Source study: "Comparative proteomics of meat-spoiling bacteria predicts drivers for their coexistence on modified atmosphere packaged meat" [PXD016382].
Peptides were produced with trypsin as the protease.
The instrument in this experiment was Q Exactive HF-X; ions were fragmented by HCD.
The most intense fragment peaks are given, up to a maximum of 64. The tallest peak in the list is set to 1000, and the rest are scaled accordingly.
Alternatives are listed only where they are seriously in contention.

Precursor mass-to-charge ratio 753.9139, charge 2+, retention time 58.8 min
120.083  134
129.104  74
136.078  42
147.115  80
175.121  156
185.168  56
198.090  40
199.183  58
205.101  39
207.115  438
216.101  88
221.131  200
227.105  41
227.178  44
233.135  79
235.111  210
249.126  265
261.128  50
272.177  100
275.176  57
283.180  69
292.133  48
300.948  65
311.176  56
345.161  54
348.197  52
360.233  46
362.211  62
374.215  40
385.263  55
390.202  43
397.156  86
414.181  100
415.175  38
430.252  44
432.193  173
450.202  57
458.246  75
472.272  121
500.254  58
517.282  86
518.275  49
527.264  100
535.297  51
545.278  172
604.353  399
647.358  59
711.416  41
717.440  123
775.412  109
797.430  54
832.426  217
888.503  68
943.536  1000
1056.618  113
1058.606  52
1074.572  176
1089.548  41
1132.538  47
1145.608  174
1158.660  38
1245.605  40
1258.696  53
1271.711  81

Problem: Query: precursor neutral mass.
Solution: Using (m/z − 1.00728) × 2, the mass is 1505.813 Da.

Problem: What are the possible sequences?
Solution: TFIAGELQFDLPR (very high)

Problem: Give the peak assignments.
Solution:
  120.083 immonium F
  175.121 y1
  221.131 a2
  249.126 b2
  272.177 y2
  362.211 b3
  385.263 y3
  647.358 y5
  775.412 y6
  888.503 y7
  1074.572 y9
  1145.608 y10
  1258.696 y11

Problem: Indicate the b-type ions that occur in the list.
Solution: b2 and b3.

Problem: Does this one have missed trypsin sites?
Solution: Zero missed sites.